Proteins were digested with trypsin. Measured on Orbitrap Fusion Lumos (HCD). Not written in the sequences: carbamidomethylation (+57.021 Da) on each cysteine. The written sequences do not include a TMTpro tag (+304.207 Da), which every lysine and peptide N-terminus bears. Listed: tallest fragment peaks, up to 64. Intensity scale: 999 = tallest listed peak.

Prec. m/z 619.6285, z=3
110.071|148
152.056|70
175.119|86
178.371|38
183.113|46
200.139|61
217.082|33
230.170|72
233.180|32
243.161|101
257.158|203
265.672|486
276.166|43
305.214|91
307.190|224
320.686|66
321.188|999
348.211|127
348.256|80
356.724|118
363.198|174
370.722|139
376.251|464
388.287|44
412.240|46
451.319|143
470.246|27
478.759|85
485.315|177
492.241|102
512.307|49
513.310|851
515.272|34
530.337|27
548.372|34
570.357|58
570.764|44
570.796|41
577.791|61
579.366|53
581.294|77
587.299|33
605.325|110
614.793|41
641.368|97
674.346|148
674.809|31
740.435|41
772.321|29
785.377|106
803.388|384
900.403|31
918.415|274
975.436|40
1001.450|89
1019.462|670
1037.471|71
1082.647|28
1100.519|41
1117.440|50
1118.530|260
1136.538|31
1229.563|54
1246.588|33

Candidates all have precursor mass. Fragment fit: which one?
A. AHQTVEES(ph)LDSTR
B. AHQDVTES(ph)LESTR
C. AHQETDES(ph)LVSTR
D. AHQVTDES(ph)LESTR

Choice D, AHQVTDES(ph)LESTR. Matching the b and y ions to the spectrum gives 8 for A, 12 for B, 8 for C and 15 for D.

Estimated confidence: 99%
Matched peaks: imm. H = 110.071 | y1 = 175.119 | internal TD = 217.082 | b2^2 = 257.158 | y2 = 276.166 | cleaved tag = 305.214 | b3^2 = 321.188 | a1 = 348.256 | y3 = 363.198 | b4^2 = 370.722 | b1 = 376.251 | b5-18^2 = 412.240 | b6-17^2 = 470.246 | b6^2 = 478.759 | a2 = 485.315 | y4 = 492.241 | b2 = 513.310 | b8-98^2 = 577.791 | y5 = 605.325 | b3 = 641.368 | y6-98 = 674.346 | b9-17^2 = 674.809 | b4 = 740.435 | y6 = 772.321 | y7-98 = 803.388 | y8-98 = 918.415 | y9-98 = 1019.462 | y9 = 1117.440 | y10-98 = 1118.530 | y11-98 = 1246.588